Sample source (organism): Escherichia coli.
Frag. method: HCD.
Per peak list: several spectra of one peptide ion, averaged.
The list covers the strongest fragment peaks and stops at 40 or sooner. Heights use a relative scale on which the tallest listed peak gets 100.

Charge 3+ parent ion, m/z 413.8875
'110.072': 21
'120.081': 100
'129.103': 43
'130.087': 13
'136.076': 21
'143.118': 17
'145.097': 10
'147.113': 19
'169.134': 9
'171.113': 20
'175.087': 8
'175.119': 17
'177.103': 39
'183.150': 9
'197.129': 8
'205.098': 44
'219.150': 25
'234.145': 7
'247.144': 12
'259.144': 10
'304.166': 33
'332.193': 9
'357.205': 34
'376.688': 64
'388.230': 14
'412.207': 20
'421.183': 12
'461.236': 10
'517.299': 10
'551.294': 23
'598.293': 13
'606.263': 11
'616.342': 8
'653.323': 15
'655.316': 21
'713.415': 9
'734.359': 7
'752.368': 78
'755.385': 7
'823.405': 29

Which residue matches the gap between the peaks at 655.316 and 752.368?
The two peaks differ by 97.052; this matches proline (P), residue mass 97.053.

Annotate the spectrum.
y1	147.11
y3	332.19
y4	461.24
y5	598.29
y6	655.32
y7	752.37
y7^2	376.69
y8	823.41
y8^2	412.21
b2	171.11
y1-H2O	129.10
y1-NH3	130.09
y7-H2O	734.36
a2	143.12
int. GF-CO	177.10
int. GF	205.10
int. FV-CO	219.15
int. FV	247.14
int. GFV	304.17
int. PGHE	421.18
int. PGHEGQ	606.26
immonium H	110.07
immonium F	120.08

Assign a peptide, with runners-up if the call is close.
IGFVAPGHEGQK (99%)